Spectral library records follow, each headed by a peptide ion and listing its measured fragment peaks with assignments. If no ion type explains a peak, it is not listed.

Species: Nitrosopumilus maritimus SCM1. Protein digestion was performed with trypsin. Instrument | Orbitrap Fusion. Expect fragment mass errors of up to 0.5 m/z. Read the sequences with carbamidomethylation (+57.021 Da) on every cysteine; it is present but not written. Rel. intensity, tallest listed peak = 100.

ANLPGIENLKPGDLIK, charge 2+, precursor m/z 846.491
> 147.10,"12" y1
> 186.09,"40" b2
> 242.13,"9" y2-H2O
> 260.16,"7" y2
> 299.23,"17" b3
> 624.38,"17" y6-H2O
> 642.43,"36" y6
> 697.47,"100" y13^2
> 752.48,"13" y7-H2O
> 754.03,"17" y14^2
> 770.46,"14" y7
> 837.52,"11" prec-H2O^2
> 883.59,"8" y8
> 997.68,"7" y9
> 1126.72,"18" y10
> 1296.75,"11" y12
> 1393.85,"48" y13
> 1394.89,"29" y13 13C
Probability correct: 0.99

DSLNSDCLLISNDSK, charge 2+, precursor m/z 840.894
> 175.14,"9" a2
> 185.19,"17" b2-H2O
> 203.09,"12" b2
> 234.19,"14" y2
> 298.16,"24" b3-H2O
> 349.18,"8" y3
> 430.22,"14" b4
> 463.25,"15" y4
> 550.29,"100" y5
> 551.30,"24" y5 13C
> 615.28,"8" b6-NH3
> 663.35,"40" y6
> 664.37,"15" y6 13C
> 776.45,"31" y7
> 777.45,"12" y7 13C
> 889.58,"16" y8
> 890.56,"9" y8 13C
> 1001.46,"8" b9-NH3
> 1018.52,"9" b9
> 1031.58,"8" y9-H2O
> 1049.63,"14" y9
> 1050.54,"9" y9 13C
> 1164.63,"22" y10
> 1165.66,"11" y10 13C
> 1251.64,"24" y11
> 1252.66,"23" y11 13C
> 1348.65,"10" y12-NH3
> 1365.70,"17" y12
Probability correct: 0.99

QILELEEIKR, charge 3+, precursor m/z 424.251
> 175.25,"59" y1
> 208.76,"16" y3^2
> 214.24,"38" a2
> 224.22,"26" b2-H2O
> 303.33,"50" y2
> 328.80,"29" y5-H2O^2
> 337.32,"21" b3-H2O
> 394.36,"52" y6^2
> 416.42,"63" y3
> 418.70,"72" prec-H2O^3
> 458.83,"25" y7^2
> 466.36,"68" b4-H2O
> 515.37,"27" y8^2
> 545.44,"100" y4
> 546.42,"34" y4 13C
> 579.42,"28" b5-H2O
> 656.48,"17" y5-H2O
> 674.47,"90" y5
> 675.46,"37" y5 13C
> 708.46,"16" b6-H2O
> 787.56,"69" y6
> 788.54,"36" y6 13C
> 916.55,"30" y7
Probability correct: 0.99

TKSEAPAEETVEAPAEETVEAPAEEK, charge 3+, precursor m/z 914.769
> 517.36,"41" b5
> 573.35,"100" y5
> 574.37,"29" y5 13C
> 627.36,"26" y6-NH3
> 644.38,"68" y6
> 645.43,"30" y6 13C
> 700.41,"65" y13^2
> 756.41,"36" b15^2
> 773.43,"83" y7
> 774.38,"37" y7 13C
> 814.48,"24" b8
> 872.52,"50" y8
> 873.48,"26" y8 13C
> 943.49,"26" b9
> 973.56,"58" y9
> 974.55,"38" y9 13C
> 1026.59,"22" b10-H2O
> 1044.61,"24" b10
> 1102.62,"34" y10
> 1103.55,"30" y10 13C
> 1143.60,"28" b11
> 1231.63,"28" y11
> 1232.67,"21" y11 13C
> 1272.72,"27" b12
> 1273.65,"25" b12 13C
> 1302.75,"20" y12
> 1343.74,"83" b13
> 1344.70,"60" b13 13C
> 1399.78,"92" y13
> 1400.77,"88" y13 13C
Probability correct: 0.99